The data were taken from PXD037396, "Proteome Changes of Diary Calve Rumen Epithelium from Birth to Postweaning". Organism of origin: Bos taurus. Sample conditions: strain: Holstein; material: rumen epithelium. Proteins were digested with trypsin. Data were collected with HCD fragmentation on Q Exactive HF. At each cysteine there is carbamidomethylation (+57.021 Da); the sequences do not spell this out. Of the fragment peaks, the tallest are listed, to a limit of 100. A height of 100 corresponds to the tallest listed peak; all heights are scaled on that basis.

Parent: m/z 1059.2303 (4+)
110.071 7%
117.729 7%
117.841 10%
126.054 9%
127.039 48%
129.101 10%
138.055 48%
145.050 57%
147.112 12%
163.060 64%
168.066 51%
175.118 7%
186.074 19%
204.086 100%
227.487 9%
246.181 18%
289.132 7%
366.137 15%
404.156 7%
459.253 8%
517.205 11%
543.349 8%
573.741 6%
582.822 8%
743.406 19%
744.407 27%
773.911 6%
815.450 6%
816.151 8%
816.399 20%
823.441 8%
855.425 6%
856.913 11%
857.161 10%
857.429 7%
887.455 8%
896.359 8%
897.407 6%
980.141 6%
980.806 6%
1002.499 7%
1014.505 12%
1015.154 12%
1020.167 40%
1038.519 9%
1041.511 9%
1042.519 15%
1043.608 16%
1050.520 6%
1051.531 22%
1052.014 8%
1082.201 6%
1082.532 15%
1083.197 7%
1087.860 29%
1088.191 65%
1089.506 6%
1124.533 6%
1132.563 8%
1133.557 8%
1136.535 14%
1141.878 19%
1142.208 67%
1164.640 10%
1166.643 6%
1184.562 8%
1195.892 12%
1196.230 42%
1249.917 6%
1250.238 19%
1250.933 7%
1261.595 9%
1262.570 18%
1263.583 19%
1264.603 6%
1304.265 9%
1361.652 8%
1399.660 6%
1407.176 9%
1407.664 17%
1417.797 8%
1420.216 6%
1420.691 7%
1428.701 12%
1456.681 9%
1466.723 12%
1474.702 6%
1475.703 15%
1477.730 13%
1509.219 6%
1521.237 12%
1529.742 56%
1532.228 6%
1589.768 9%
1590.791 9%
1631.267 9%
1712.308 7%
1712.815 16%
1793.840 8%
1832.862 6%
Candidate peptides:
1. CKDDEFTHLYTLIVRPN(+1378.48)NTYEVK | 0.90
Modified residues: an N-glycan of composition HexNAc2Hex6 on N17
Precursor mass error: +4.8 ppm
Cleavages seen: 7 of 22
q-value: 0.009
Protein match: Calreticulin (CALR, P52193)
Position in protein: 163-185
Residues the ladder does not order: C1-K2, D4-H8, Y10-N17, N18-E21
Peak labels: imm(H) (110.071); y1-18 (129.101); HexNAc fragment (138.055); y1 (147.112); HexNAc-2H2O (168.066); HexNAc-H2O (186.074); HexNAc (204.086); y2 (246.181); b2 (289.132); HexHexNAc (366.137); b3 (404.156); b8^2+ (517.205); b9^2+ (573.741); Y2^4+ (816.151); Y2^4+ isotope (816.399); Y1^3+ (1020.167); b17^2+ (1052.014); Y2^3+ (1087.860); Y2^3+ isotope (1088.191); Y3^3+ (1141.878); Y3^3+ isotope (1142.208); Y4^3+ (1195.892); Y4^3+ isotope (1196.230); Y5^3+ (1249.917); Y1^2+ (1529.742); Y2^2+ (1631.267); Y3^2+ (1712.308); Y3^2+ isotope (1712.815)